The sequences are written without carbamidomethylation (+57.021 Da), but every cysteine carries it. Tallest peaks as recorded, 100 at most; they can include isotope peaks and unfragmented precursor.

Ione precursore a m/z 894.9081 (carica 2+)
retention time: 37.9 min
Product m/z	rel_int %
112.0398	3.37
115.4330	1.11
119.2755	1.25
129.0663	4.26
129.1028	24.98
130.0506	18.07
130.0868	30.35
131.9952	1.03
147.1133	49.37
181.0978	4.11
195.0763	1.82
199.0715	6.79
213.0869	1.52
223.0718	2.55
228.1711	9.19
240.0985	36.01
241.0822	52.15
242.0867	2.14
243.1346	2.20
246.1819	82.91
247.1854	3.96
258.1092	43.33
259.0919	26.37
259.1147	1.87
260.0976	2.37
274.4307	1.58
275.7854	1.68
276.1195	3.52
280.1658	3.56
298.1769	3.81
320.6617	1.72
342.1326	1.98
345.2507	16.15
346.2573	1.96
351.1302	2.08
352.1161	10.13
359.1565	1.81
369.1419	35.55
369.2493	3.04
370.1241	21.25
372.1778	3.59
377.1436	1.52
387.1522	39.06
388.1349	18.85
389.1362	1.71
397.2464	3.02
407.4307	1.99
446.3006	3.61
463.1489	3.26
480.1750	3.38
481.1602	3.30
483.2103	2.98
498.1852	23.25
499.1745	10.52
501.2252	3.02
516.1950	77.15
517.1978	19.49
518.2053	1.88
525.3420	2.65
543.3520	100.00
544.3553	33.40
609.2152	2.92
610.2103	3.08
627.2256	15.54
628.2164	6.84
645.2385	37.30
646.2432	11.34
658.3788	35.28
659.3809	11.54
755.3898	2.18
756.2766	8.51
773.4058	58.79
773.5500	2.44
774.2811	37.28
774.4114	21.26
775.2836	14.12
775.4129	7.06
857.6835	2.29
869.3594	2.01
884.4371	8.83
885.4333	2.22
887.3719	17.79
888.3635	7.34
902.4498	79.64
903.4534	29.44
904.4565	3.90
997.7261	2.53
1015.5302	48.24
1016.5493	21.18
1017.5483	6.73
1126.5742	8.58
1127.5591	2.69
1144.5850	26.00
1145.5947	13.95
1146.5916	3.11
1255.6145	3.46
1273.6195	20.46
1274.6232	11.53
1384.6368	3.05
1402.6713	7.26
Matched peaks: 129.1028 (y1-H2O); 130.0506 (b1); 130.0868 (y1-NH3); 147.1133 (y1); 213.0869 (DP internal); 228.1711 (y2-H2O); 240.0985 (EQ-H2O internal); 241.0822 (b2-H2O); 242.0867 (b2-H2O+i); 243.1346 (EL internal); 246.1819 (y2); 247.1854 (y2+i); 258.1092 (EQ internal); 259.0919 (b2); 259.1147 (EQ internal+i); 260.0976 (b2+i); 280.1658 (PTV-H2O internal); 298.1769 (PTV internal); 345.2507 (y3); 346.2573 (y3+i); 359.1565 (a3); 369.1419 (b3-H2O); 370.1241 (b3-NH3); 372.1778 (EEL internal); 387.1522 (b3); 388.1349 (EEE internal); 389.1362 (EEE internal+i); 397.2464 (PTVV internal); 446.3006 (y4); 498.1852 (b4-H2O); 516.1950 (b4); 517.1978 (b4+i); 518.2053 (b4+2i); 525.3420 (y5-H2O); 543.3520 (y5); 544.3553 (y5+i); 627.2256 (b5-H2O); 628.2164 (b5-NH3); 645.2385 (b5); 646.2432 (b5+i); 658.3788 (y6); 659.3809 (y6+i); 755.3898 (y7-H2O); 756.2766 (b6-H2O); 773.4058 (y7); 774.2811 (b6); 774.4114 (y7+i); 775.2836 (b6+i); 775.4129 (y7+2i); 869.3594 (b7-H2O); 884.4371 (y8-H2O); 885.4333 (y8-H2O+i); 887.3719 (b7); 902.4498 (y8); 903.4534 (y8+i); 904.4565 (y8+2i); 1015.5302 (y9); 1126.5742 (y10-H2O); 1127.5591 (y10-NH3); 1144.5850 (y10); 1145.5947 (y10+i); 1146.5916 (y10+2i); 1255.6145 (y11-H2O); 1273.6195 (y11); 1274.6232 (y11+i); 1402.6713 (y12)
Best hit: [Acetyl]-SEQEEELEDDPTVVK
Confidence: near certain, 99%
Modifications: acetylation on the N-terminus
Formula: C74H117N17O34
Share of listed intensity explained: 91%
Backbone bonds with an ion: 14 of 14

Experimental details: The sample comes from Homo sapiens. Fragmentation was done with HCD.